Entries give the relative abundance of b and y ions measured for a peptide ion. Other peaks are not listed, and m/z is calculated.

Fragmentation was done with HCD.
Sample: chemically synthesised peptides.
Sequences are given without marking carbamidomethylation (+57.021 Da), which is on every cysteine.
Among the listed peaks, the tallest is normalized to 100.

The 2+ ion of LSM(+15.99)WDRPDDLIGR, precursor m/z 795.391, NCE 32
{175.119, 32.2} [y1]
{201.123, 7.1} [b2]
{232.140, 10.7} [y2]
{345.224, 10.7} [y3]
{458.309, 85.7} [y4]
{471.262, 100.0} [y8++]
{566.740, 3.6} [b9++]
{573.336, 46.4} [y5]
{621.815, 7.1} [y10++]
{785.415, 39.3} [y7]
{1017.446, 10.7} [b8]
{1132.473, 17.9} [b9]

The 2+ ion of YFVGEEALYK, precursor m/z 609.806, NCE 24
{147.113, 3.0} [y1]
{310.176, 7.0} [y2]
{311.139, 100.0} [b2]
{410.207, 11.0} [b3]
{423.260, 3.0} [y3]
{454.740, 9.0} [y8++]
{467.229, 1.0} [b4]
{494.297, 3.0} [y4]
{528.274, 4.0} [y9++]
{623.340, 5.0} [y5]
{752.383, 6.0} [y6]
{809.404, 71.0} [y7]
{908.472, 100.0} [y8]
{1055.541, 10.0} [y9]

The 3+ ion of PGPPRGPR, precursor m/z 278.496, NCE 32
{155.081, 45.0} [b2]
{175.119, 31.7} [y1]
{252.134, 5.0} [b3]
{272.172, 8.3} [y2]
{291.677, 25.0} [y5++]
{329.193, 38.3} [y3]
{340.204, 43.3} [y6++]
{368.714, 100.0} [y7++]
{505.288, 8.3} [b5]
{562.310, 3.3} [b6]
{582.347, 18.3} [y5]

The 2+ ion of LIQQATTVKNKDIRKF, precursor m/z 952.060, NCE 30
{227.175, 16.0} [b2]
{294.181, 3.0} [y2]
{355.234, 21.0} [b3]
{450.282, 10.0} [y3]
{483.293, 5.0} [b4]
{554.330, 9.0} [b5]
{563.366, 100.0} [y4]
{675.399, 9.0} [y11++]
{678.393, 12.0} [y5]
{710.917, 5.0} [y12++]
{756.425, 4.0} [b7]
{774.946, 9.0} [y13++]
{806.488, 7.0} [y6]
{838.976, 20.0} [y14++]
{869.520, 6.0} [b15++]
{895.518, 7.0} [y15++]
{920.531, 17.0} [y7]

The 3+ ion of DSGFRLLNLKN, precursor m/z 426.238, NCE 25
{133.061, 3.0} [y1]
{203.066, 17.0} [b2]
{261.156, 10.0} [y2]
{338.674, 1.0} [b6++]
{374.240, 5.0} [y3]
{435.780, 6.0} [y7++]
{488.283, 17.0} [y4]
{509.314, 17.0} [y8++]
{537.825, 100.0} [y9++]
{563.257, 2.0} [b5]
{572.827, 5.0} [b10++]
{581.341, 14.0} [y10++]
{601.367, 2.0} [y5]
{676.341, 5.0} [b6]

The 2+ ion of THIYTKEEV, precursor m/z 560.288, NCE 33
{118.086, 5.0} [y1]
{239.114, 100.0} [b2]
{352.198, 33.0} [b3]
{437.227, 6.0} [b7++]
{501.748, 9.0} [b8++]
{504.266, 15.0} [y4]
{509.764, 13.0} [y8++]
{515.261, 6.0} [b4]
{605.314, 15.0} [y5]
{616.309, 6.0} [b5]
{768.377, 22.0} [y6]
{873.446, 3.0} [b7]
{881.461, 20.0} [y7]

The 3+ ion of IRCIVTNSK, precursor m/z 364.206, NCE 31
{147.113, 23.0} [y1]
{215.615, 9.0} [b3++]
{225.121, 1.0} [y4++]
{234.145, 61.0} [y2]
{270.192, 27.0} [b2]
{348.188, 27.0} [y3]
{430.223, 82.0} [b3]
{449.235, 100.0} [y4]
{489.263, 9.0} [y8++]
{543.307, 71.0} [b4]
{548.304, 29.0} [y5]
{642.376, 6.0} [b5]

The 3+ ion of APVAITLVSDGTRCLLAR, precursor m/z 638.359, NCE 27
{169.097, 20.0} [b2]
{175.119, 3.0} [y1]
{268.166, 20.0} [b3]
{339.203, 21.0} [b4]
{452.287, 9.0} [b5]
{473.766, 16.0} [y8++]
{531.280, 2.0} [y9++]
{553.334, 3.0} [b6]
{574.796, 10.0} [y10++]
{624.330, 22.0} [y11++]
{632.355, 5.0} [y5]
{666.419, 2.0} [b7]
{680.872, 24.0} [y12++]
{731.396, 91.0} [y13++]
{787.938, 63.0} [y14++]
{823.456, 100.0} [y15++]
{872.991, 59.0} [y16++]
{921.517, 5.0} [y17++]

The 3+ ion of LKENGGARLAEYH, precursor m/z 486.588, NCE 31
{156.077, 52.0} [y1]
{242.186, 11.0} [b2]
{319.140, 20.0} [y2]
{371.229, 5.0} [b3]
{448.183, 2.0} [y3]
{487.246, 31.0} [y9++]
{505.791, 1.0} [b10++]
{519.220, 2.0} [y4]
{544.268, 24.0} [y10++]
{570.312, 8.0} [b11++]
{608.789, 100.0} [y11++]
{632.304, 2.0} [y5]
{651.844, 5.0} [b12++]
{672.836, 32.0} [y12++]
{916.464, 2.0} [y8]
{973.485, 3.0} [y9]
{1087.528, 1.0} [y10]
{1139.617, 1.0} [b11]

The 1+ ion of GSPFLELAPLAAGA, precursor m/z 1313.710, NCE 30
{147.076, 5.0} [y2]
{218.114, 2.0} [y3]
{242.114, 3.0} [b3]
{289.151, 10.0} [y4]
{389.182, 9.0} [b4]
{402.235, 3.0} [y5]
{499.287, 100.0} [y6]
{502.266, 16.0} [b5]
{570.325, 24.0} [y7]
{631.309, 25.0} [b6]
{744.393, 18.0} [b7]
{812.451, 2.0} [y9]
{815.430, 35.0} [b8]
{912.483, 7.0} [b9]
{1025.567, 4.0} [b10]
{1096.604, 6.0} [b11]
{1167.641, 2.0} [b12]

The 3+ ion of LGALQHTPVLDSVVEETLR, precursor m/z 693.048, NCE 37
{171.113, 19.0} [b2]
{175.119, 30.0} [y1]
{242.150, 16.0} [b3]
{288.203, 8.0} [y2]
{361.203, 4.0} [b7++]
{389.251, 15.0} [y3]
{409.730, 4.0} [b8++]
{459.264, 9.0} [b9++]
{518.293, 32.0} [y4]
{573.319, 3.0} [b11++]
{620.352, 12.0} [b6]
{647.336, 66.0} [y5]
{721.399, 33.0} [b7]
{729.396, 3.0} [y13++]
{746.404, 100.0} [y6]
{818.452, 3.0} [b8]
{845.473, 17.0} [y7]
{917.520, 32.0} [b9]
{932.505, 28.0} [y8]
{1030.604, 6.0} [b10]
{1047.532, 26.0} [y9]
{1145.631, 3.0} [b11]
{1160.616, 10.0} [y10]
{1232.663, 3.0} [b12]
{1356.737, 7.0} [y12]

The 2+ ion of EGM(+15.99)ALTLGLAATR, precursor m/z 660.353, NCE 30
{175.119, 3.0} [y1]
{187.071, 1.0} [b2]
{276.167, 5.0} [y2]
{334.107, 13.0} [b3]
{347.204, 7.0} [y3]
{405.144, 10.0} [b4]
{418.241, 14.0} [y4]
{518.228, 5.0} [b5]
{531.325, 7.0} [y5]
{588.346, 54.0} [y6]
{619.276, 2.0} [b6]
{701.430, 37.0} [y7]
{802.478, 100.0} [y8]
{915.562, 32.0} [y9]
{986.599, 25.0} [y10]

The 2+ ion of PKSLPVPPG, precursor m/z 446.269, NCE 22
{173.092, 16.0} [y2]
{226.155, 4.0} [b2]
{270.145, 100.0} [y3]
{360.226, 10.0} [b7++]
{408.753, 2.0} [b8++]
{426.271, 5.0} [b4]
{466.266, 2.0} [y5]
{523.324, 2.0} [b5]
{622.392, 68.0} [b6]
{719.445, 11.0} [b7]

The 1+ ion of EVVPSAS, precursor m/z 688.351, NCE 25
{229.118, 3.0} [b2]
{328.187, 4.0} [b3]
{361.172, 100.0} [y4]
{460.240, 8.0} [y5]
{512.271, 1.0} [b5]
{583.309, 10.0} [b6]